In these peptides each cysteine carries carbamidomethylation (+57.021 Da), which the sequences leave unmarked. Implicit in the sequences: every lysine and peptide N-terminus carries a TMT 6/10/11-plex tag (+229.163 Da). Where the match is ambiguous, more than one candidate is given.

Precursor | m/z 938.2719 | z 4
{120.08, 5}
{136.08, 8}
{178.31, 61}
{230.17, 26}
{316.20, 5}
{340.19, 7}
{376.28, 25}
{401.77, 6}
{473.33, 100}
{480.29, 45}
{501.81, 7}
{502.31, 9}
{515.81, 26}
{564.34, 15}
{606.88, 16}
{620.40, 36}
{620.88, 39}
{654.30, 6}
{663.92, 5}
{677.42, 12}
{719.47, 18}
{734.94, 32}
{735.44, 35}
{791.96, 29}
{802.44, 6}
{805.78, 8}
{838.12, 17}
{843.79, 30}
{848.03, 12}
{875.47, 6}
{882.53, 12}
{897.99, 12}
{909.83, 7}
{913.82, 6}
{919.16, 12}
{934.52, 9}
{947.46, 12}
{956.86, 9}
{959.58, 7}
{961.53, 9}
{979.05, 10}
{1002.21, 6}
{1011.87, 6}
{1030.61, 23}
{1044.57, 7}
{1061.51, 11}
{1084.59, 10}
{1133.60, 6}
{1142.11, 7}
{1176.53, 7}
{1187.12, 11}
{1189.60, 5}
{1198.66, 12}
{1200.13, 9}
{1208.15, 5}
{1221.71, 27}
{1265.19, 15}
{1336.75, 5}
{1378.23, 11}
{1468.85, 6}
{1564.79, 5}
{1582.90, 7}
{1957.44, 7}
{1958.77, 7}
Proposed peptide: GKWEAPLIDNPDFKDDPELYVFPK
Confidence: uncertain
Runners-up: GKWEAPLIDNPDFKDDPEIYVFPK - uncertain
Measured neutral mass: 3749.058 Da
Fragment ions for the first candidate: y2 473.33, b4++ 480.29, b7++ 620.88, y3 620.40, b9++ isotope 735.44, b9++ 734.94, b16+++ 843.79, b10++ 791.96, y8 1221.71, b5++ 515.81, whole tag 230.17, y1 376.28, b5 1030.61, y4 719.47, b16++ 1265.19, b6++ 564.34, b12++ 897.99, b8++ 677.42, y5 882.53, b18+++ 919.16, b18++ 1378.23, y14++ 1084.59, b19+++ 956.86, Y immonium 136.08, int(PEL) 340.19, b10 1582.90, b4 959.58, b9 1468.85, F immonium 120.08

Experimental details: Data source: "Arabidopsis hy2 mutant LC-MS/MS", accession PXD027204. The analysed material came from Arabidopsis thaliana. Recorded for this sample: strain: Col-4; material: seedlings; genotype: wild type; medium: half-strength Murashige and Skoog, 1% sucrose, agar; fraction: 5. The protease used was trypsin. Spectra from Orbitrap Fusion Lumos, fragmentation method HCD.